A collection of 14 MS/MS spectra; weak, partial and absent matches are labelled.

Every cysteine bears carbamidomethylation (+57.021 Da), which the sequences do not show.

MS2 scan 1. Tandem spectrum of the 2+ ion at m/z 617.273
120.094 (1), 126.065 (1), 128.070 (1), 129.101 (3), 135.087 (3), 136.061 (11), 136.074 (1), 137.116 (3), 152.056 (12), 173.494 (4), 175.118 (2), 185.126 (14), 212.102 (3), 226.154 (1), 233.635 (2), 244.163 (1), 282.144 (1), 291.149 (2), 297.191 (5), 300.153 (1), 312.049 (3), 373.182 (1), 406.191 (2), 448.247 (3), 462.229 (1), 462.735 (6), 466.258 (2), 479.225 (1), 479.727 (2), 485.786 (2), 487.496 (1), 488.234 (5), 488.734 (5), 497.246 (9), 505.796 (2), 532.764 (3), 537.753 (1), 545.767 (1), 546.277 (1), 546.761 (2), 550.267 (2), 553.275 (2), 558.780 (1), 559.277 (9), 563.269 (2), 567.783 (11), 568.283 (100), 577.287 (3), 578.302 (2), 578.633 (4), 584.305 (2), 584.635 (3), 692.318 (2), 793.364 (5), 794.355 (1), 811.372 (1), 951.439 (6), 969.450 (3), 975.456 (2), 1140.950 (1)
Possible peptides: {"AAS(ph)LTEDR(+10)DR(+10)": "99%"}
PTMs: phosphorylation on S3, a heavy SILAC label on R8 and a heavy SILAC label on R10 | Chemical formula: C32[13C]12H77N8[15N]8O22P | Explained intensity: 57% | Neutral mass: 1232.531 Da | Residues whose order the peaks leave open: A1-S3, T5-D7
Fragment assignments:
185.126 → y1
300.153 → y2
466.258 → y3
811.372 → y6
406.191 → y6²⁺
462.735 → y7²⁺
282.144 → y2-H2O
448.247 → y3-H2O
563.269 → y4-H2O
692.318 → y5-H2O
793.364 → y6-H2O
794.355 → y6-NH3
497.246 → y8-H3PO4²⁺
532.764 → y9-H3PO4²⁺
212.102 → b3-H3PO4
951.439 → b9-H3PO4
568.283 → precursor-H3PO4²⁺

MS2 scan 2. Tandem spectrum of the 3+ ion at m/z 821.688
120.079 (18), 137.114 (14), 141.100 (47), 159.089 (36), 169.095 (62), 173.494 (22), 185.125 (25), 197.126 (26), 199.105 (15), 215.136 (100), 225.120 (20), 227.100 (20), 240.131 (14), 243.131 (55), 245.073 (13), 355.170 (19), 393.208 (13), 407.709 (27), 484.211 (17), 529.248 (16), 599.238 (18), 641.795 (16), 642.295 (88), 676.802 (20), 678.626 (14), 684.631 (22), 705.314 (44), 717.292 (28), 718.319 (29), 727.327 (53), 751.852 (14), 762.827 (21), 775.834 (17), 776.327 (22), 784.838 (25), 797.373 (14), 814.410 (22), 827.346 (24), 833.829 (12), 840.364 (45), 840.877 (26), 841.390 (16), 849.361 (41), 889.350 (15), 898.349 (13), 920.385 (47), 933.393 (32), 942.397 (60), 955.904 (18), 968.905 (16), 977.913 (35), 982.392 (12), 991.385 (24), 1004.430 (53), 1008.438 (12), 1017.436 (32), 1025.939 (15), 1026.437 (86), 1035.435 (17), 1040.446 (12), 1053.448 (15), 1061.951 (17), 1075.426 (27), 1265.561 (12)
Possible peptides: {"ELAPAWEDTS(ph)PEQDNR(+10)YWR(+10)": "98%"}
PTMs: phosphorylation on S10, a heavy SILAC label on R16 and a heavy SILAC label on R19 | Chemical formula: C92[13C]12H148N21[15N]8O38P | Explained intensity: 61% | Neutral mass: 2462.042 Da | Residues whose order the peaks leave open: E1-L2, P4-A5, D8-S10, P11-E12, Q13-D14, N15-W18
Fragment assignments:
185.125 → y1
814.410 → y5
407.709 → y5²⁺
529.248 → y7²⁺
642.295 → y9²⁺
833.829 → y12²⁺
898.349 → y13²⁺
991.385 → y14²⁺
1075.426 → y16²⁺
717.292 → y16³⁺
243.131 → b2
797.373 → b7
676.802 → y10-H3PO4²⁺
727.327 → y11-H3PO4²⁺
784.838 → y12-H3PO4²⁺
849.361 → y13-H3PO4²⁺
889.350 → y13-H2O²⁺
942.397 → y14-H3PO4²⁺
982.392 → y14-H2O²⁺
977.913 → y15-H3PO4²⁺
1026.437 → y16-H3PO4²⁺
225.120 → b2-H2O
393.208 → b4-H2O
215.136 → a2
141.100 → internal AP-CO
169.095 → internal AP
199.105 → internal PE-CO
227.100 → internal PE
240.131 → internal APA
245.073 → internal ED
355.170 → internal PAW
484.211 → internal PAWE
599.238 → internal PAWED
159.089 → imm W

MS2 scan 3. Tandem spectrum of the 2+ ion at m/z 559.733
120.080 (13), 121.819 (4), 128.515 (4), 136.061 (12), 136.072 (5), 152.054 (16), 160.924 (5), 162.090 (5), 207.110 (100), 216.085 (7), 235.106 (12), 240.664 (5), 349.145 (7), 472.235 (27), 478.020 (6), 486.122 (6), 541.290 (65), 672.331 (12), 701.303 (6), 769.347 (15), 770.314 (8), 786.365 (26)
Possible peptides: not identified
Neutral mass: 1117.451 Da

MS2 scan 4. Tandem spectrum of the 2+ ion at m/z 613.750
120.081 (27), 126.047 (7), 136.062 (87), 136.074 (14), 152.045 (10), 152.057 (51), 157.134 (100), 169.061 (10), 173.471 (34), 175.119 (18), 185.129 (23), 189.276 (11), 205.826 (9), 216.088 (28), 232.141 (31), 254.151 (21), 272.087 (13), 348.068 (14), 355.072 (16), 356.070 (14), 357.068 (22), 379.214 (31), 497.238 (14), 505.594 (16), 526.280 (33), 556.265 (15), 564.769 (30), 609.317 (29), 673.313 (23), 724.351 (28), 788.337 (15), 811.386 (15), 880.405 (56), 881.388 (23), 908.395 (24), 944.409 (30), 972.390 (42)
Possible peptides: {"AIS(ph)SDMYFGR": "80%", "AISS(ph)DMYFGR": "20%"}
Too few site-determining ions to place the modification firmly.
Neutral mass: 1225.485 Da
Fragment assignments, assuming the first:
175.119 → y1
232.141 → y2
379.214 → y3
673.313 → y5
788.337 → y6
185.129 → b2
254.151 → b3-H3PO4
157.134 → a2
120.081 → imm F
136.074 → imm Y

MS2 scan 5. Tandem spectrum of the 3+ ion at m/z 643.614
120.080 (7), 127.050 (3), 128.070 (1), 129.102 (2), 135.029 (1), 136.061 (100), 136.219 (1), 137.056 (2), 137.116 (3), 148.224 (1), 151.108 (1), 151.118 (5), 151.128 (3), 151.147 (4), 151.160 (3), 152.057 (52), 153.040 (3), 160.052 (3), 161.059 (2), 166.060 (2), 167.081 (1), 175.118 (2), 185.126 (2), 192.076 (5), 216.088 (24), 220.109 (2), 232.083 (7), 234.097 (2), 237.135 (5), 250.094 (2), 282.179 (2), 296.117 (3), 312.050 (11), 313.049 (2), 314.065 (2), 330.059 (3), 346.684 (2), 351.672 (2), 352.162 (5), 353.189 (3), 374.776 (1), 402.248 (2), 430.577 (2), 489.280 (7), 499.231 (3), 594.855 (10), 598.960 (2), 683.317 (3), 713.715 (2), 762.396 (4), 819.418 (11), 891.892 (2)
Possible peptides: {"VHDFPSGNGTGGS(ph)FSLNR": "90%", "VHDFPSGNGTGGSFS(ph)LNR": "5%"}
Too few site-determining ions to place the modification firmly.
PTMs: phosphorylation on S13 | Chemical formula: C79H118N25O30P | Explained intensity: 16% | Neutral mass: 1927.820 Da | Residues whose order the peaks leave open: V1-H2, P5-S6, G7-F14, L16-N17
Fragment assignments, assuming the first:
175.118 → y1
402.248 → y3
489.280 → y4
237.135 → b2
352.162 → b3
499.231 → b4
683.317 → b6
353.189 → y6-H3PO4²⁺
762.396 → y7-H3PO4
819.418 → y8-H3PO4
120.080 → imm F

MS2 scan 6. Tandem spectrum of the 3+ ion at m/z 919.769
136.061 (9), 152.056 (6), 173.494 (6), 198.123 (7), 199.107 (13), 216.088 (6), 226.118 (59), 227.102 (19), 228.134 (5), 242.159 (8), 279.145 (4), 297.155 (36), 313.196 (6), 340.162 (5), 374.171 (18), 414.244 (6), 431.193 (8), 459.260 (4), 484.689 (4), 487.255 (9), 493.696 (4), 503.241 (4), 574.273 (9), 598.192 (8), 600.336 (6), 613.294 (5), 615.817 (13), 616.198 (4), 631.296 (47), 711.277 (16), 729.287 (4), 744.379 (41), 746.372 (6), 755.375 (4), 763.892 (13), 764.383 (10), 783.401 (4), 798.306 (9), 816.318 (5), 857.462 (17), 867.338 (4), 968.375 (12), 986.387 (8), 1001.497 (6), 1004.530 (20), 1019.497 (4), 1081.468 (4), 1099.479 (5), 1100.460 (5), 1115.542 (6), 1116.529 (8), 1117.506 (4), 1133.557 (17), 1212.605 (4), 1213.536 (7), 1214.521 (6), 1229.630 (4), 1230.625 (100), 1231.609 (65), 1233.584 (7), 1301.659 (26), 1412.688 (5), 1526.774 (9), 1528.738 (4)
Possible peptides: {"TPS(ph)YSISSTLNPQAPEFILGCTASK(+8)": "75%", "TPSY(ph)SISSTLNPQAPEFILGCTASK(+8)": "10%", "TPSYS(ph)ISSTLNPQAPEFILGCTASK(+8)": "10%"}
Too few site-determining ions to place the modification firmly.
Neutral mass: 2756.285 Da
Fragment assignments, assuming the first:
242.159 → y2
313.196 → y3
414.244 → y4
574.273 → y5
631.296 → y6
744.379 → y7
857.462 → y8
1004.530 → y9
1230.625 → y11
615.817 → y11²⁺
1301.659 → y12
1526.774 → y14
763.892 → y14²⁺
199.107 → b2
616.198 → b5
729.287 → b6
816.318 → b7
1212.605 → y11-H2O
1412.688 → y13-NH3
755.375 → y14-NH3²⁺
431.193 → b4-H3PO4
598.192 → b5-H2O
711.277 → b6-H2O
798.306 → b7-H2O
986.387 → b9-H2O
1019.497 → b10-H3PO4
1099.479 → b10-H2O
198.123 → internal PQ-CO
226.118 → internal PQ
227.102 → internal PE
228.134 → internal LN
297.155 → internal PQA
340.162 → internal NPQ
374.171 → internal PEF
487.255 → internal PEFI
600.336 → internal PEFIL
764.383 → y14²⁺+i
1231.609 → y11+i

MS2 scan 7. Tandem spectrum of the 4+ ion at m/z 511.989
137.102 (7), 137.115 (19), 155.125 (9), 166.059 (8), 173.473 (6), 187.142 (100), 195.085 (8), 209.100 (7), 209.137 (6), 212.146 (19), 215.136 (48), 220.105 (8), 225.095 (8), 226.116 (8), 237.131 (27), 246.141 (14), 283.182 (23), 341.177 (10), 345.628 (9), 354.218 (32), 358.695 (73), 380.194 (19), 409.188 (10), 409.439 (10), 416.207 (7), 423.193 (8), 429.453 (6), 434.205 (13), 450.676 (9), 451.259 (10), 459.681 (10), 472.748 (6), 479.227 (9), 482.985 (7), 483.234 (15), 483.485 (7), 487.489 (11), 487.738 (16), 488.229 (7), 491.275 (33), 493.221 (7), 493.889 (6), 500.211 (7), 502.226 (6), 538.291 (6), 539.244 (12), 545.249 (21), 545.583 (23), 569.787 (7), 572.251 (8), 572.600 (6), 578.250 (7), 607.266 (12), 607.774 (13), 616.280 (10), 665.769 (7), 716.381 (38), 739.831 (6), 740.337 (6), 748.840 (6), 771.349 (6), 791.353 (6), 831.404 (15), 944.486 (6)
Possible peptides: {"TLVHSS(ph)SDGHIDPQHAAGK(+8)": "45%", "TLVHSSS(ph)DGHIDPQHAAGK(+8)": "45%", "TLVHS(ph)SSDGHIDPQHAAGK(+8)": "10%"}
Too few site-determining ions to place the modification firmly.
Neutral mass: 2043.927 Da
Fragment assignments, assuming the first:
155.125 → y1
212.146 → y2
283.182 → y3
354.218 → y4
491.275 → y5
246.141 → y5²⁺
716.381 → y7
358.695 → y7²⁺
831.404 → y8
416.207 → y8²⁺
944.486 → y9
472.748 → y9²⁺
569.787 → y11²⁺
380.194 → y11³⁺
215.136 → b2
451.259 → b4
538.291 → b5
137.115 → y1-H2O
748.840 → y15-H3PO4²⁺
502.226 → b10-H3PO4²⁺
616.280 → b12-H3PO4²⁺
187.142 → a2
487.489 → precursor-H3PO4⁴⁺
195.085 → internal GH
209.100 → internal HA
209.137 → internal VH-CO
225.095 → internal HS
226.116 → internal PQ
237.131 → internal VH
423.193 → internal DGHI
434.205 → internal PQHA
487.738 → precursor-H3PO4⁴⁺+i

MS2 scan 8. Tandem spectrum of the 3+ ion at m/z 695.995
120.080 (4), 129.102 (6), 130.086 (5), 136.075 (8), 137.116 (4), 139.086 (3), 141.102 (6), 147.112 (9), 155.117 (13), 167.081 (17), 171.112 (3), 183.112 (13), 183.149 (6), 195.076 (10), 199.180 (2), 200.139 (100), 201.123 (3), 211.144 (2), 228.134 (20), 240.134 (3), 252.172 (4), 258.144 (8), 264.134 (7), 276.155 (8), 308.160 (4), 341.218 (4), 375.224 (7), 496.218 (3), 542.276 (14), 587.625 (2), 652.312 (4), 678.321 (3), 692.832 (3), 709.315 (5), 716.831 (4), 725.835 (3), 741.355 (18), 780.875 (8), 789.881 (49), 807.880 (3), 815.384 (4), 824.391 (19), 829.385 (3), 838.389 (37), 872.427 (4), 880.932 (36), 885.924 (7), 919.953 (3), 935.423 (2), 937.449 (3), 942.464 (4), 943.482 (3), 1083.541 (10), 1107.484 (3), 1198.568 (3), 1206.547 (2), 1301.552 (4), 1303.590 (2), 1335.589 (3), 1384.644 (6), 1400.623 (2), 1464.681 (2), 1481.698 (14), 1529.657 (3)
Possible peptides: {"NIIS(ph)PPWDFREFEVEK": "99%"}
PTMs: phosphorylation on S4 | Chemical formula: C94H137N22O30P | Explained intensity: 63% | Neutral mass: 2084.963 Da | Residues whose order the peaks leave open: N1-I2, F9-E13
Fragment assignments:
147.112 → y1
276.155 → y2
375.224 → y3
1083.541 → y8
542.276 → y8²⁺
1198.568 → y9
1384.644 → y10
692.832 → y10²⁺
1481.698 → y11
741.355 → y11²⁺
789.881 → y12²⁺
228.134 → b2
341.218 → b3
129.102 → y1-H2O
130.086 → y1-NH3
258.144 → y2-H2O
1464.681 → y11-NH3
780.875 → y12-H2O²⁺
824.391 → y13-H3PO4²⁺
880.932 → y14-H3PO4²⁺
709.315 → b11-H2O²⁺
200.139 → a2
496.218 → internal PPWD
120.080 → imm F

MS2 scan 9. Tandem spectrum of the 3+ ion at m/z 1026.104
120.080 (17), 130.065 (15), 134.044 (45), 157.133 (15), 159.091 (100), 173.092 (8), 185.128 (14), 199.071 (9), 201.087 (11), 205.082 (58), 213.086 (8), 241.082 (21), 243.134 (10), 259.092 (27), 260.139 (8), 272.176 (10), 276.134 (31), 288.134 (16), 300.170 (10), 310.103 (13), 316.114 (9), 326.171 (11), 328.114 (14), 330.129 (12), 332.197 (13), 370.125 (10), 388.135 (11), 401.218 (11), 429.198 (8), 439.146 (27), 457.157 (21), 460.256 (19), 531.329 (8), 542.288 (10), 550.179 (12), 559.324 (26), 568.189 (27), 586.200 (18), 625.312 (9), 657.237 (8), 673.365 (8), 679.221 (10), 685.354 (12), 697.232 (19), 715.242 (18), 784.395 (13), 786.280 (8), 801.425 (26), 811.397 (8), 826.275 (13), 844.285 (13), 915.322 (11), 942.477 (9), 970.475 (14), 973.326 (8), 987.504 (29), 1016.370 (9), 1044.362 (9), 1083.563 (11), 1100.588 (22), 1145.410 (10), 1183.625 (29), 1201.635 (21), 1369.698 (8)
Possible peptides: {"ALFQVNQWLTWLETAEEEES(ph)EEEAD": "55%", "ALFQVNQWLTWLET(ph)AEEEESEEEAD": "25%"}
Too few site-determining ions to place the modification firmly.
Neutral mass: 3075.290 Da
Fragment assignments, assuming the first:
134.044 → y1
205.082 → y2
185.128 → b2
332.197 → b3
460.256 → b4
559.324 → b5
673.365 → b6
801.425 → b7
987.504 → b8
1100.588 → b9
1201.635 → b10
316.114 → y3-H2O
784.395 → b7-NH3
970.475 → b8-NH3
1083.563 → b9-NH3
1183.625 → b10-H2O
1369.698 → b11-H2O
157.133 → a2
531.329 → a5
173.092 → internal TA
201.087 → internal AE
241.082 → internal EE-H2O
243.134 → internal LE
259.092 → internal EE
260.139 → internal TW-CO
272.176 → internal WL-CO
276.134 → internal FQ
288.134 → internal TW
300.170 → internal WL
330.129 → internal AEE
370.125 → internal EEE-H2O
388.135 → internal EEE
401.218 → internal WLT
120.080 → imm F
159.091 → imm W

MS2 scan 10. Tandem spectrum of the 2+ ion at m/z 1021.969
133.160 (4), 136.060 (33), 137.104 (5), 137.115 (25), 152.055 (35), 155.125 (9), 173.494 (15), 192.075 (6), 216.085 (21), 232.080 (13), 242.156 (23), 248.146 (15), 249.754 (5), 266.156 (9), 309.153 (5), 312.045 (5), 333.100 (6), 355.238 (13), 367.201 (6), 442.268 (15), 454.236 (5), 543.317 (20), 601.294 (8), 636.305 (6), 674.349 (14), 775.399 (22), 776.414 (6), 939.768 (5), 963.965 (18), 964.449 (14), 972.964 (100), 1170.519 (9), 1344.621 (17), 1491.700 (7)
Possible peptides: {"K(+8)ETSFGSS(ph)ENITMTSLSK(+8)": "55%", "K(+8)ETSFGS(ph)SENITMTSLSK(+8)": "45%"}
Too few site-determining ions to place the modification firmly.
Neutral mass: 2041.923 Da
Fragment assignments, assuming the first:
155.125 → y1
242.156 → y2
355.238 → y3
442.268 → y4
543.317 → y5
674.349 → y6
775.399 → y7
266.156 → b2
367.201 → b3
454.236 → b4
601.294 → b5
137.115 → y1-H2O
1344.621 → y13-H3PO4
1491.700 → y14-H3PO4
248.146 → b2-H2O
1170.519 → b11-H3PO4
636.305 → b12-H3PO4²⁺
972.964 → precursor-H3PO4²⁺
776.414 → y7+i

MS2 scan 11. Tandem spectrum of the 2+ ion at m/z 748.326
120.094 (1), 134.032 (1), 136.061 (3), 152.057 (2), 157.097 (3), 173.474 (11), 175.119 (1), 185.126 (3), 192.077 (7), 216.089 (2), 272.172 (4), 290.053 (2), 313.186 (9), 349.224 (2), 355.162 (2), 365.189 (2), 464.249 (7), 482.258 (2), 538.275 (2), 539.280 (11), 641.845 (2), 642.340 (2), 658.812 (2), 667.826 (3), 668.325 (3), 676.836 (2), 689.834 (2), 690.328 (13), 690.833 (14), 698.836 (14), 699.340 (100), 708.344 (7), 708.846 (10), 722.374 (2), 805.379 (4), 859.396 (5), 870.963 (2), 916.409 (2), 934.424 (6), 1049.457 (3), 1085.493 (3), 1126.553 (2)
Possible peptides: {"R(+10)LS(ph)DEHEPEQR(+10)": "99%"}
PTMs: a heavy SILAC label on R1, phosphorylation on S3 and a heavy SILAC label on R11 | Chemical formula: C44[13C]12H91N12[15N]8O25P | Explained intensity: 57% | Neutral mass: 1494.637 Da | Residues whose order the peaks leave open: R1-S3, P8-E9
Fragment assignments:
185.126 → y1
313.186 → y2
539.280 → y4
668.325 → y5
805.379 → y6
934.424 → y7
1049.457 → y8
916.409 → y7-H2O
349.224 → b3-H3PO4
464.249 → b4-H3PO4
859.396 → b7-H3PO4
1085.493 → b9-H3PO4
699.340 → precursor-H3PO4²⁺
355.162 → internal PEQ

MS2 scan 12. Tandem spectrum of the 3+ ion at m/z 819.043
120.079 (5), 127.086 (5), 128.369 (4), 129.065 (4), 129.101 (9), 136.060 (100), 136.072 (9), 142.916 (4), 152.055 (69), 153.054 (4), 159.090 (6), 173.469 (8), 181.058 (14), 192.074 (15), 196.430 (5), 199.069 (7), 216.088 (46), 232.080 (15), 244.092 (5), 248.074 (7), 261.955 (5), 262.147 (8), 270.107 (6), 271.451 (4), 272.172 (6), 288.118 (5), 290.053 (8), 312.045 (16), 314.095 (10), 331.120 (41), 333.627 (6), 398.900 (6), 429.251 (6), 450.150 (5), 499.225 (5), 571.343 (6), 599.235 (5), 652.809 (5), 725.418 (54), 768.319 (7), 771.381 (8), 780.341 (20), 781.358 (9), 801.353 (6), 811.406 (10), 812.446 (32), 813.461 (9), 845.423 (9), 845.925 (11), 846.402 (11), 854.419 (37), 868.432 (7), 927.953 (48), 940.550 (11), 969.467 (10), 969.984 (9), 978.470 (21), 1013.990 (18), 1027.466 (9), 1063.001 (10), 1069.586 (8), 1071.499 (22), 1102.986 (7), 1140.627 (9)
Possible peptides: {"SQDATFS(ph)PGSEQAEKSPGPIVSR": "90%", "SQDATFSPGS(ph)EQAEKSPGPIVSR": "5%"}
Too few site-determining ions to place the modification firmly.
PTMs: phosphorylation on S7 | Chemical formula: C100H160N29O41P | Explained intensity: 49% | Neutral mass: 2454.107 Da | Residues whose order the peaks leave open: S1-Q2, T5-P8, G9-Q12, P17-G18, P19-V21, S22-R23
Fragment assignments, assuming the first:
262.147 → y2
571.343 → y5
725.418 → y7
812.446 → y8
940.550 → y9
1069.586 → y10
1140.627 → y11
771.381 → y15²⁺
1027.466 → y19²⁺
1063.001 → y20²⁺
216.088 → b2
331.120 → b3
811.406 → y16-NH3²⁺
854.419 → y17-H3PO4²⁺
927.953 → y18-H3PO4²⁺
978.470 → y19-H3PO4²⁺
1013.990 → y20-H3PO4²⁺
1071.499 → y21-H3PO4²⁺
199.069 → b2-NH3
314.095 → b3-NH3
244.092 → internal QD
270.107 → internal DAT-H2O
288.118 → internal DAT
120.079 → imm F
813.461 → y8+i

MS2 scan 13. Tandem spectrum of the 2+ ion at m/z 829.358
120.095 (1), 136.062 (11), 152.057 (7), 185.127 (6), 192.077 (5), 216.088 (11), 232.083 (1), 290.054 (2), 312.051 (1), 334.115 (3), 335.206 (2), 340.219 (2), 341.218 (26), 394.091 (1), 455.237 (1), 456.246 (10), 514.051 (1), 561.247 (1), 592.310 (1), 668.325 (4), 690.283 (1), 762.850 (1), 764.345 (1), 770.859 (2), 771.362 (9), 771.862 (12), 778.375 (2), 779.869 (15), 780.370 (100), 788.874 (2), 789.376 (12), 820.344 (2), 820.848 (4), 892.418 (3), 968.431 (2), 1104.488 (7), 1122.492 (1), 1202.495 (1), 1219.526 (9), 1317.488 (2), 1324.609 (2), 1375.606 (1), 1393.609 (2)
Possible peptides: {"R(+10)S(ph)VQEGENPDDGVR(+10)": "99%"}
PTMs: a heavy SILAC label on R1, phosphorylation on S2 and a heavy SILAC label on R14 | Chemical formula: C49[13C]12H101N14[15N]8O29P | Explained intensity: 65% | Neutral mass: 1656.701 Da | Residues whose order the peaks leave open: R1-S2, V3-Q4, G6-N8, P9-D10, G12-V13
Fragment assignments:
185.127 → y1
341.218 → y3
456.246 → y4
668.325 → y6
968.431 → y9
1324.609 → y12
334.115 → b2
561.247 → b4
690.283 → b5
1317.488 → b11
1393.609 → y13-H3PO4
335.206 → b3-H3PO4
592.310 → b5-H3PO4
778.375 → b7-H3PO4
892.418 → b8-H3PO4
1104.488 → b10-H3PO4
1219.526 → b11-H3PO4
1375.606 → b13-H3PO4
780.370 → precursor-H3PO4²⁺
820.344 → precursor-H2O²⁺
820.848 → precursor-NH3²⁺

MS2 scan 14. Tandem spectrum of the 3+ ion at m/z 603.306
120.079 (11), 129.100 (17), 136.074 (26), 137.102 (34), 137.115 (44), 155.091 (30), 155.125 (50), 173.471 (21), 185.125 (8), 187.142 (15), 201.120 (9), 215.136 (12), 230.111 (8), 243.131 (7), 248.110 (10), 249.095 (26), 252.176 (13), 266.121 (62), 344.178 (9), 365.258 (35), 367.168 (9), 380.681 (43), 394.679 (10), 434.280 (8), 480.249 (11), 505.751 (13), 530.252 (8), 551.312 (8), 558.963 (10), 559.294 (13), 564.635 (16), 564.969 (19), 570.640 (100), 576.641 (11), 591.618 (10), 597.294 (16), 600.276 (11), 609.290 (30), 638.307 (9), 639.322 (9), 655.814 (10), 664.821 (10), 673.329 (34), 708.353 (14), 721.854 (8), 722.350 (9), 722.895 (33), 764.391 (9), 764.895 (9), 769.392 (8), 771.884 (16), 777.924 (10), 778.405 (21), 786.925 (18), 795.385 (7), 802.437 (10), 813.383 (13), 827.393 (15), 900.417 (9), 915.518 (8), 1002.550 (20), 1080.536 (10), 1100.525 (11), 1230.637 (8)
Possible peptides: {"HQTLEVSLSR(+10)DS(ph)PLK(+8)": "95%"}
PTMs: a heavy SILAC label on R10, phosphorylation on S12 and a heavy SILAC label on K15 | Chemical formula: C61[13C]12H125N16[15N]6O28P | Explained intensity: 65% | Neutral mass: 1806.896 Da | Residues whose order the peaks leave open: H1-Q2, R10-S12, P13-L14
Fragment assignments:
155.125 → y1
365.258 → y3
813.383 → y6
900.417 → y7
1100.525 → y9
664.821 → y11²⁺
771.884 → y13²⁺
266.121 → b2
367.168 → b3
480.249 → b4
609.290 → b5
708.353 → b6
795.385 → b7
827.393 → b14²⁺
137.115 → y1-H2O
434.280 → y4-H3PO4
802.437 → y7-H3PO4
915.518 → y8-H3PO4
1002.550 → y9-H3PO4
551.312 → y10-H3PO4²⁺
655.814 → y11-H2O²⁺
722.895 → y13-H3PO4²⁺
786.925 → y14-H3PO4²⁺
248.110 → b2-H2O
249.095 → b2-NH3
673.329 → b12-H3PO4²⁺
721.854 → b13-H3PO4²⁺
778.405 → b14-H3PO4²⁺
570.640 → precursor-H3PO4³⁺
597.294 → precursor-H2O³⁺
187.142 → internal TL-CO
201.120 → internal SL
215.136 → internal TL
230.111 → internal QT
243.131 → internal LE
344.178 → internal TLE
722.350 → b13-H3PO4²⁺+i

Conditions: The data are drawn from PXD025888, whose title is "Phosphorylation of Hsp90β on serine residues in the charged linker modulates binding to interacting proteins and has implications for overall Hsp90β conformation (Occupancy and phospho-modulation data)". Species sampled: Homo sapiens. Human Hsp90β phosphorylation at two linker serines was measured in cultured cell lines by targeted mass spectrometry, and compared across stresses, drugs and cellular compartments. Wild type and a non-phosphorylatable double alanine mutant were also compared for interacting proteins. Instrument: Orbitrap Fusion.